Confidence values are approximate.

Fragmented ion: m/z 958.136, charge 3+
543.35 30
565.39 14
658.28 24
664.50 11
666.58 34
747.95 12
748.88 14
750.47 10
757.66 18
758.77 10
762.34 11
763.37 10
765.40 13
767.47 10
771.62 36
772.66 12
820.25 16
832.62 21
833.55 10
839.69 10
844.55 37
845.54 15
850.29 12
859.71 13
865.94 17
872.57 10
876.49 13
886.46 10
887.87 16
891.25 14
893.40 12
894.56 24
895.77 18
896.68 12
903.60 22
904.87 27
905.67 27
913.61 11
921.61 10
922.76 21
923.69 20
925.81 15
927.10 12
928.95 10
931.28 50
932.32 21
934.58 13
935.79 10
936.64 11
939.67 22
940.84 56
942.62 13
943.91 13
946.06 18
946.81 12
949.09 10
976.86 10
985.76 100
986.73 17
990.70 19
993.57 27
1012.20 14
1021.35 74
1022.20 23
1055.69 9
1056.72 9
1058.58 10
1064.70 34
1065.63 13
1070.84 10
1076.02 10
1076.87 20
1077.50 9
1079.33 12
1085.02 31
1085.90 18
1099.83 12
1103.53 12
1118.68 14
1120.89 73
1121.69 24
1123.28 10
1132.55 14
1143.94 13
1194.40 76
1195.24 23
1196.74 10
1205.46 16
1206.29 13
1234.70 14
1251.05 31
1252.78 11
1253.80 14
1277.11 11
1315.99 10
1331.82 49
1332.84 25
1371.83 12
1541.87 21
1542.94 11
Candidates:
1) VSGELFAQAPVEQYPGIAVETVTDSSR + a sodium ion in place of a proton (+21.982 Da) (site open) (confidence 0.90)
Protein match: Adaptin ear-binding coat-associated protein 1 (Necap1, Q9CR95) | Species: Mus musculus | Precursor neutral mass: 2871.386 Da
Peak identities: [(985.76, "y18^2"), (1194.40, "y22^2"), (1021.35, "y19^2"), (1120.89, "y21^2"), (940.84, "b18^2"), (1331.82, "y13"), (771.62, "b14^2"), (1064.70, "y10"), (666.58, "y13^2"), (1251.05, "y23^2"), (1085.02, "y20^2"), (993.57, "y9"), (1332.84, "y13+i"), (894.56, "y8"), (903.60, "b9"), (1541.87, "b14"), (832.62, "b8"), (1205.46, "b23^2"), (820.25, "b15^2"), (1234.70, "y12"), (565.39, "y5"), (1065.63, "y10+i"), (876.49, "y8-H2O"), (765.40, "y7"), (747.95, "y14^2"), (1542.94, "b14+i"), (664.50, "y6"), (833.55, "b8+i")]

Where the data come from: The sample under study is from Mus musculus. The sample: run type: fraction series; material: brain; extract: whole proteome, in-gel tryptic digest; fraction: 9. Protease for the digest: trypsin. Instrument: LTQ Orbitrap; fragmentation: CID. Fragment tolerance: 0.5 m/z.